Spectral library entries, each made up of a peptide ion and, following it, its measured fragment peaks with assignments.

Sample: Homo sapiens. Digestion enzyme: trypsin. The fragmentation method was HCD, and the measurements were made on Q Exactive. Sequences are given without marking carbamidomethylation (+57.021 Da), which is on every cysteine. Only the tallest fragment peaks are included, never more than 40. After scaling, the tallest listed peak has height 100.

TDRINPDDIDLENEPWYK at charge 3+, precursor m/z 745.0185
115.087 9
129.102 12 y1-H2O
130.086 9 y1-NH3
136.075 19 Y immonium
147.113 18 y1
201.123 20 internal DI-CO
213.087 10 internal PD
229.118 13 internal DI
256.144 8 internal PW-CO
257.124 9
284.139 16 internal PW
310.176 18 y2
328.113 23 internal PDD
342.213 10
447.201 8 internal PWY
464.211 14 b8++
486.265 7 b4
496.255 7 y3
556.224 16 internal PDDID
578.264 8 b10++
593.307 64 y4
600.309 65 b5
704.338 10 y5-H2O
722.349 7 y5
770.351 7
812.387 17 b7
826.892 10
836.391 33 y6
883.436 10
914.481 11
927.414 100 b8
947.425 8 y7-H2O
948.415 7 y7-NH3
965.434 35 y7
1001.504 19
1028.523 7
1040.497 13 b9
1078.517 19 y8
1155.524 59 b10
1193.544 30 y9
Confidence: 0.99

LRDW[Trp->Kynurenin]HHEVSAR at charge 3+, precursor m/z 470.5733
110.071 100 H immonium
112.087 5 R-NH3 immonium
146.060 8
158.092 7 y1-NH3
174.055 5
175.119 20 y1
229.129 4 y2-NH3
239.114 7 internal HE-CO
249.098 5 internal HE-H2O
253.166 10 b2-NH3
265.108 8
267.109 12 internal HE
313.234 4
316.162 8 y3-NH3
331.672 7
333.188 14 y3
333.677 6
342.682 7
347.674 7 b5-H2O++
349.682 67 y6++
385.219 16 b3
402.207 6
402.245 30
407.198 6
411.211 35
418.211 6 y7++
425.209 14 b6++
432.256 57 y4
464.568 9 parent-H2O+++
475.732 5
489.730 15 b7++
539.263 4 b8++
543.287 11 y5-H2O
561.298 99 y5
575.292 14 b4
684.356 39 a5
694.340 7 b5-H2O
698.357 33 y6
712.351 61 b5
835.415 10 y7
Confidence: 0.90